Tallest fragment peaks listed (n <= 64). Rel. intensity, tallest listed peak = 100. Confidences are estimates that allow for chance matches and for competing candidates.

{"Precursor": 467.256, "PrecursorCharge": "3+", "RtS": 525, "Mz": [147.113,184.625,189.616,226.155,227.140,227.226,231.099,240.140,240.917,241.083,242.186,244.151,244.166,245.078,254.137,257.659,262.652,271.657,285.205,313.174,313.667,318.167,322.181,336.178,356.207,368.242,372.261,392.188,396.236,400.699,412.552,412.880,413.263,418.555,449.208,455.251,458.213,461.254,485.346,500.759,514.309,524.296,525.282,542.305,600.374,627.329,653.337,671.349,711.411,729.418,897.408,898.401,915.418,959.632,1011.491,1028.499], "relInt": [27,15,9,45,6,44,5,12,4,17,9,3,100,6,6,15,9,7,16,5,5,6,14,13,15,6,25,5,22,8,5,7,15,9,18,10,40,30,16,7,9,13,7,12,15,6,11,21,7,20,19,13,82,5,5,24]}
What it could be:
1. RKQEEEDIKPK	very high
Calculated mass: 1398.7467 Da; Cleavages seen: 9 of 10; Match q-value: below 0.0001; Source protein: DNA topoisomerase I (top1a, Q1ED17); Residues: 160-170; Species: Danio rerio; Stretches of unproven order: R1-K2
Peaks accounted for:
ion	m/z
y1	147.113
y2-H2O	226.155
y2-NH3	227.140
IK internal	242.186
y2	244.166
ED internal	245.078
b4-H2O²⁺	262.652
b4²⁺	271.657
b2	285.205
b5²⁺	336.178
y6-H2O²⁺	356.207
y3	372.261
b6-NH3²⁺	392.188
b3-NH3	396.236
b6²⁺	400.699
b3	413.263
b7-H2O²⁺	449.208
b7²⁺	458.213
p-H2O³⁺	461.254
y4	485.346
a4	514.309
b4-H2O	524.296
b4-NH3	525.282
b4	542.305
y5	600.374
b10²⁺	627.329
b5-H2O	653.337
b5	671.349
y6-H2O	711.411
y6	729.418
b7-H2O	897.408
b7-NH3	898.401
b7	915.418
b8	1028.499

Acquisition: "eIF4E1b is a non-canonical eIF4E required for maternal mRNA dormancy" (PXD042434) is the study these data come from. Sample: Danio rerio. Proteins were digested with trypsin. Fragmentation type: HCD.